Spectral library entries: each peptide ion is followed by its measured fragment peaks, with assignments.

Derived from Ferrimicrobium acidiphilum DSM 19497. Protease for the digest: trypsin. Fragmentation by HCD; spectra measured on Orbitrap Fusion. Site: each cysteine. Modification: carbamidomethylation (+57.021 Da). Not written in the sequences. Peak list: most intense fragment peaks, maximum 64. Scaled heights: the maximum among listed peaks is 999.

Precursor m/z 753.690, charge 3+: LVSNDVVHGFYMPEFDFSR
<peaks>
1) 185.165 383 [a_2+]
2) 199.108 16 [internal PE-CO]
3) 213.160 140 [b_2+]
4) 227.103 25 [internal PE]
5) 300.193 15 [b_3+]
6) 317.110 43 [internal SND]
7) 388.183 15
8) 409.221 67 [y_3+]
9) 416.179 50 [internal VSND]
10) 449.210 160 [y_7++]
11) 514.731 23 [y_8++]
12) 515.243 35
13) 520.782 25
14) 524.248 32 [y_4+]
15) 602.314 25
16) 616.310 15 [b_11++]
17) 624.311 21
18) 636.263 17 [internal PEFDF]
19) 652.308 69
20) 671.317 107 [y_5+]
21) 709.329 31
22) 766.838 106 [y_12++]
23) 767.339 120 [y_12++ M+1]
24) 800.360 63 [y_6+]
25) 816.373 28 [y_13++]
26) 816.873 38 [y_13++ M+1]
27) 828.403 17
28) 856.397 55
29) 864.459 12 [b_8+]
30) 865.907 24 [y_14++]
31) 866.409 28 [y_14++ M+1]
32) 880.393 12 [y_7-NH3+]
33) 897.412 541 [y_7+]
34) 921.481 12 [b_9+]
35) 923.421 25 [y_15++]
36) 923.921 33 [y_15++ M+1]
37) 980.441 40 [y_16++]
38) 980.943 60 [y_16++ M+1]
39) 991.465 16
40) 1014.953 21 [y_17-H2O++]
41) 1015.452 52 [y_17-NH3++]
42) 1019.460 70
43) 1023.957 592 [y_17++]
44) 1024.457 999 [y_17++ M+1]
45) 1028.452 88 [y_8+]
46) 1068.549 59 [b_10+]
47) 1073.491 78 [y_18++]
48) 1073.992 141 [y_18++ M+1]
49) 1118.530 16
50) 1132.533 12
51) 1150.500 66
52) 1191.515 87 [y_9+]
53) 1214.589 16 [b_11-NH3+]
54) 1231.611 102 [b_11+]
55) 1249.570 13
56) 1338.583 40 [y_10+]
57) 1362.651 68 [b_12+]
58) 1395.602 163 [y_11+]
59) 1532.662 88 [y_12+]
60) 1533.663 94 [y_12+ M+1]
61) 1631.726 19 [y_13+]
62) 1632.731 26 [y_13+ M+1]
63) 1638.684 12
64) 1639.691 15
</peaks>
Certainty: 99%

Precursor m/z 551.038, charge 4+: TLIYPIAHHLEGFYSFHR
<peaks>
1) 173.383 47
2) 173.402 99
3) 175.119 65 [y_1+]
4) 183.149 64
5) 187.144 697 [a_2+]
6) 199.181 141 [internal LI-CO]
7) 215.139 324 [b_2+]
8) 227.176 79 [internal LI]
9) 249.160 241 [internal IY-CO]
10) 277.155 64 [internal IY]
11) 312.179 39 [y_2+]
12) 328.224 64 [b_3+]
13) 355.174 44 [y_5++]
14) 355.234 59
15) 399.718 52
16) 419.239 26 [internal PIAH]
17) 428.723 32
18) 459.247 60 [y_3+]
19) 468.612 38
20) 468.947 70
21) 487.765 45
22) 501.760 31
23) 546.279 151 [y_4+]
24) 556.301 46 [internal PIAHH]
25) 564.949 31
26) 565.288 39
27) 569.298 33
28) 570.956 633 [y_14+++]
29) 580.869 40
30) 581.369 210
31) 581.870 333
32) 583.290 28
33) 583.799 27
34) 619.309 26
35) 625.311 189 [y_15+++]
36) 625.644 263 [y_15+++ M+1]
37) 646.813 56 [y_10++]
38) 647.391 141
39) 647.891 302
40) 663.669 28
41) 669.385 39 [internal PIAHHL]
42) 702.910 34
43) 703.409 69
44) 709.343 134 [y_5+]
45) 710.917 46
46) 711.419 213
47) 711.920 680
48) 715.342 109 [y_11++]
49) 750.862 193 [y_12++]
50) 768.462 138
51) 768.964 208
52) 807.403 141 [y_13++]
53) 807.904 161 [y_13++ M+1]
54) 846.923 27 [y_14-H2O++]
55) 855.437 33
56) 855.929 760 [y_14++]
57) 856.430 999 [y_14++ M+1]
58) 913.430 138 [y_7+]
59) 937.463 41 [y_15++]
60) 937.960 90 [y_15++ M+1]
61) 1002.517 39
62) 1042.472 155 [y_8+]
63) 1155.553 102 [y_9+]
64) 1292.610 77 [y_10+]
</peaks>
Certainty: 99%

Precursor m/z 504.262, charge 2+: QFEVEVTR
<peaks>
1) 102.055 95 [immonium E]
2) 102.637 51
3) 107.900 51
4) 124.440 55
5) 128.648 64
6) 156.858 78
7) 159.705 67
8) 173.391 735
9) 175.120 82 [y_1+]
10) 177.842 71
11) 219.150 86
12) 231.113 144
13) 259.109 105 [b_2-NH3+]
14) 283.142 78
15) 350.210 84
16) 375.236 186 [y_3+]
17) 376.286 85
18) 388.151 86 [b_3-NH3+]
19) 422.746 96
20) 453.196 119
21) 482.694 305
22) 495.258 999 [prec-H2O++]
23) 568.168 94
24) 603.348 225 [y_5+]
25) 633.340 156
26) 732.393 246 [y_6+]
27) 937.408 93
</peaks>
Certainty: 95%